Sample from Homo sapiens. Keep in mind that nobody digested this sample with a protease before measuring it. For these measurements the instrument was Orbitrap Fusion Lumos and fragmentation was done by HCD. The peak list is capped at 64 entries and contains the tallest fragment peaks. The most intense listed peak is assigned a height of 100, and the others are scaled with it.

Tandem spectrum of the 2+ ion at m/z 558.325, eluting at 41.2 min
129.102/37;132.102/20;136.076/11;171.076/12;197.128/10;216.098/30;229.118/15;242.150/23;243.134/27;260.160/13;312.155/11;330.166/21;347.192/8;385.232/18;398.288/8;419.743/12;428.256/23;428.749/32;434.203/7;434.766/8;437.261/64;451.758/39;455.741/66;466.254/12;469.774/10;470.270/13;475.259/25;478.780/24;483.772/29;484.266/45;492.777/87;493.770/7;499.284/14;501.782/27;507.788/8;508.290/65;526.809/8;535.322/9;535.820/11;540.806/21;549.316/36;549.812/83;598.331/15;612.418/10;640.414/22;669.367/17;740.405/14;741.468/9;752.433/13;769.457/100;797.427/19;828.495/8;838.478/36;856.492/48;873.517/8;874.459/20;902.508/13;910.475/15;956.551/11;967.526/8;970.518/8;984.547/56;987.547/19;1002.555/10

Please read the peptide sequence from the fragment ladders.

For the precursor at m/z 558.325 in charge state 2+, the neutral mass is 1114.635 Da.

Stepping through the y ions from the C-terminus, beginning from water plus a proton (19.018):
y1 132.102: +113.084 = L/I
y2 260.160: +128.058 = Q
y3 347.192: +87.032 = S
y ion 874.459: +527.267 = an unassigned stretch
y ion 987.547: +113.088 = L/I
Gap between the last y ion and the whole peptide (MH+): 128.10 = K

Reading the b ions from the N-terminus, with a proton (1.007) as the start:
b ion 398.288: +397.281 = an unassigned stretch
b ion 640.414: +242.126 = perhaps E + L/I, or K + N (order unknown)
b ion 769.457: +129.043 = E
b ion 856.492: +87.035 = S
b ion 984.547: +128.055 = Q
Last b ion to MH+ minus water: 113.09 = L/I

Joining the ladders at b 398.288 and y 874.459: 156.10 = R

Reading, N- to C-terminus: KLR<242.126>ESQL (unresolved stretches are given as masses). Read L as L or I.

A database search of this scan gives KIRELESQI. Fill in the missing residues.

242.126 = EL (calculated 242.127)
Calculated mass 1114.635 Da; observed 1114.635 Da.

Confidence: very strong, 99%
Fragment ions:
- y1, 132.10
- int SQ, 216.10
- y2-H2O, 242.15
- y2-NH3, 243.13
- y2, 260.16
- y3-NH3, 330.17
- y3, 347.19
- b6^2, 385.23
- b3, 398.29
- b7-H2O^2, 419.74
- b7^2, 428.75
- b8-H2O^2, 483.77
- b8-NH3^2, 484.27
- b8^2, 492.78
- p-H2O^2, 549.32
- p-NH3^2, 549.81
- a5, 612.42
- b5, 640.41
- b6-NH3, 752.43
- b6, 769.46
- a7, 828.50
- b7-H2O, 838.48
- b7, 856.49
- y7, 874.46
- a8, 956.55
- b8-NH3, 967.53
- y8-NH3, 970.52
- b8, 984.55
- y8, 987.55